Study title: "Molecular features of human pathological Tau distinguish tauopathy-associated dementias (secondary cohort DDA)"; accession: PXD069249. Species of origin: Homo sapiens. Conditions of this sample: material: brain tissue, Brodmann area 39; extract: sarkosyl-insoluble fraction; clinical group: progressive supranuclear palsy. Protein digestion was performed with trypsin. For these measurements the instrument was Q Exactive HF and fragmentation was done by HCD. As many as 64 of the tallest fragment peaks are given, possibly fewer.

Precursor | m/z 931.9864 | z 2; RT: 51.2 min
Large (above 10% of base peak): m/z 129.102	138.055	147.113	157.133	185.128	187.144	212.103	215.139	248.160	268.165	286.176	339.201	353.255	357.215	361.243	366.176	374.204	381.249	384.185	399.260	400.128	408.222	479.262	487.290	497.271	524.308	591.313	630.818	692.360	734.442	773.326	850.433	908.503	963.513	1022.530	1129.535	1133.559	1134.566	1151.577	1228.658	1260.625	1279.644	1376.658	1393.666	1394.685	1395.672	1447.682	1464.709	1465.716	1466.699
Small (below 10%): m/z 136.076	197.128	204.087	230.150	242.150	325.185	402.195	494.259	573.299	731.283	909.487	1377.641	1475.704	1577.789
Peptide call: AITIANQT(+27.99)NC(+71.04)PLYITK
Match probability: 90%
Modified residues: formylation on T8 and propionamide on C10
Error: -1.4 ppm
Matched intensity: 62%
Organism: Homo sapiens
Precursor neutral mass: 1861.958 Da
Assigned peaks: 286.18 b3 | 268.17 b3-H2O | 248.16 y2 | 734.44 y6 | 185.13 b2 | 1465.72 y12 iso1 | 1464.71 y12 | 157.13 a2 | 187.14 IT-CO internal | 1393.67 y11 | 361.24 y3 | 524.31 y4 | 381.25 b4-H2O | 1134.57 y9-H2O iso1 | 1133.56 y9-H2O | 215.14 IT internal | 908.50 y7 | 374.20 PLY internal | 1279.64 y10 | 147.11 y1 | 1022.53 y8 | 399.26 b4 | 1151.58 y9 | 1447.68 y12-NH3 | 1376.66 y11-NH3 | 487.29 PLYI internal | 1129.54 b10 | 129.10 y1-H2O | 136.08 imm Y | 197.13 IT-H2O internal | 1577.79 y13 | 230.15 y2-H2O